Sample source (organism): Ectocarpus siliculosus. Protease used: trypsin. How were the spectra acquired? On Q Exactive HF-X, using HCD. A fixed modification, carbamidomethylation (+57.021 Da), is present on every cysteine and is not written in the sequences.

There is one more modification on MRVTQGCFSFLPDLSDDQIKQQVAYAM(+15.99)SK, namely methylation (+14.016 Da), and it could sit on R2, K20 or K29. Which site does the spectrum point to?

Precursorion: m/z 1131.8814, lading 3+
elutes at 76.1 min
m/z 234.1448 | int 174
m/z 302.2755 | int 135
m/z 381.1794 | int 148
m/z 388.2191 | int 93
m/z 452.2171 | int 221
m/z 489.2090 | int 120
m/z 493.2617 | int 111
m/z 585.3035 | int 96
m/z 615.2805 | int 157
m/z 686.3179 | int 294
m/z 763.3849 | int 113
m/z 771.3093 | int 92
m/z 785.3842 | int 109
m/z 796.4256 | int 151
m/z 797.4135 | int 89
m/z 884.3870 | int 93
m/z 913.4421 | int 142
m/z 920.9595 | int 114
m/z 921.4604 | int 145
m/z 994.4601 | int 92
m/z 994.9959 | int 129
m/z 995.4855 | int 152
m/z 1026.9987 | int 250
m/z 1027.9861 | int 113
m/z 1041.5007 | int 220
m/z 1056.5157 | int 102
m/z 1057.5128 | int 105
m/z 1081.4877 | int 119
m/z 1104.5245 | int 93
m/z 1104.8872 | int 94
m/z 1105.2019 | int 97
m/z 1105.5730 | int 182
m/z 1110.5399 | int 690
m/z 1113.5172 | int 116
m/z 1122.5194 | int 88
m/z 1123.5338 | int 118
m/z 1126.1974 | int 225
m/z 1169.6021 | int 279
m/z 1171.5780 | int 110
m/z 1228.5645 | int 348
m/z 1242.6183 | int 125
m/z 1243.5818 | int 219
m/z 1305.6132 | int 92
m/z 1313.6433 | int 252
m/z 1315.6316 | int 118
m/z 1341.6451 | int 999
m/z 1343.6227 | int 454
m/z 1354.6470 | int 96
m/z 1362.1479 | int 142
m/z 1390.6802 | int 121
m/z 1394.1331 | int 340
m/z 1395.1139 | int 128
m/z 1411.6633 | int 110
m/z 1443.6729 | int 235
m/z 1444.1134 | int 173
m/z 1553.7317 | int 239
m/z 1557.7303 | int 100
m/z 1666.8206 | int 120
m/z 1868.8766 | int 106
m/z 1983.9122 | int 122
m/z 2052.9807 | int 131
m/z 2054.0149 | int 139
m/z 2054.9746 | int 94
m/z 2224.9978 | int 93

The location is R2: MR(+14.02)VTQGCFSFLPDLSDDQIKQQVAYAM(+15.99)SK. The ions y10 at 1169.6021, b10 at 1228.5645 and b11 at 1341.6451 fit R2 and not K20. There is a fit between y6 at 686.3179, b10 at 1228.5645 and b11 at 1341.6451 and R2, and none between y6 at 686.3179, b10 at 1228.5645 and b11 at 1341.6451 and K29.

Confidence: 99%
Fragment ions:
234.1448	y2
381.1794	y3
388.2191	y4-CH4SO
452.2171	y4
585.3035	y10^2
615.2805	y5
686.3179	y6
763.3849	y13^2
785.3842	y7
913.4421	y8
920.9595	y16^2
921.4604	y16^2+i
994.4601	b8
994.9959	y18-CH4SO^2
1026.9987	y18^2
1041.5007	y9
1081.4877	b9
1104.5245	b19-NH3^2
1126.1974	p-NH3^3
1169.6021	y10
1228.5645	b10
1313.6433	a11
1341.6451	b11
1354.6470	b23^2
1553.7317	b13
1666.8206	b14
1868.8766	b16
1983.9122	b17
2052.9807	y18